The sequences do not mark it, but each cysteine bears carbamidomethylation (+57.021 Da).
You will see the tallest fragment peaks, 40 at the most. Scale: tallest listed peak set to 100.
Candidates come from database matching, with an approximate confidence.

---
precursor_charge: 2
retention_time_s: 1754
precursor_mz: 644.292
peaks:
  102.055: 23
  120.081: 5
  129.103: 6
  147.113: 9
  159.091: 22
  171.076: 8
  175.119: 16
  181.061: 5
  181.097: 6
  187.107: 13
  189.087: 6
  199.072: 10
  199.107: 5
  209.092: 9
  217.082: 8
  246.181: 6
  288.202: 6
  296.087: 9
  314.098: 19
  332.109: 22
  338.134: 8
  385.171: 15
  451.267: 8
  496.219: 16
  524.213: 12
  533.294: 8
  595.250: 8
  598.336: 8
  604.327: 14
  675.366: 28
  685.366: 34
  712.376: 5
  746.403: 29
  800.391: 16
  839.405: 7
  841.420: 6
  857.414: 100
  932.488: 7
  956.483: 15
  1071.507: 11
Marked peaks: 102.055 (a(1)) | 120.081 (F immonium) | 175.119 (y(1)) | 189.087 (a(2)) | 199.072 (b(2)-H2O) | 217.082 (b(2)) | 288.202 (y(2)) | 314.098 (b(3)-H2O) | 332.109 (b(3)) | 451.267 (y(3)) | 598.336 (y(4)) | 685.366 (y(5)) | 800.391 (y(6)) | 839.405 (y(7)-H2O) | 857.414 (y(7)) | 956.483 (y(8)) | 1071.507 (y(9))
ID: ESDVGDSFYIR [90%]
Elemental formula: C56H82N14O21; Cleavages seen: 9 of 10; Residues whose order the peaks leave open: E1-S2
Probable second peptide in the scan: EPEWAAAASEVK (2+), giving 147.113 (y(1)) | 246.181 (y(2)) | 533.294 (y(5)) | 604.327 (y(6)) | 675.366 (y(7)) | 746.403 (y(8)) | 932.488 (y(9))

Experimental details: Origin (species): Homo sapiens. Sample details: run type: fraction series; strain: Hep3B; material: cells; health: hepatocellular carcinoma; method: Q Exactive, data-dependent LC-MS/MS; fraction: fraction 20. The fragments were produced by HCD.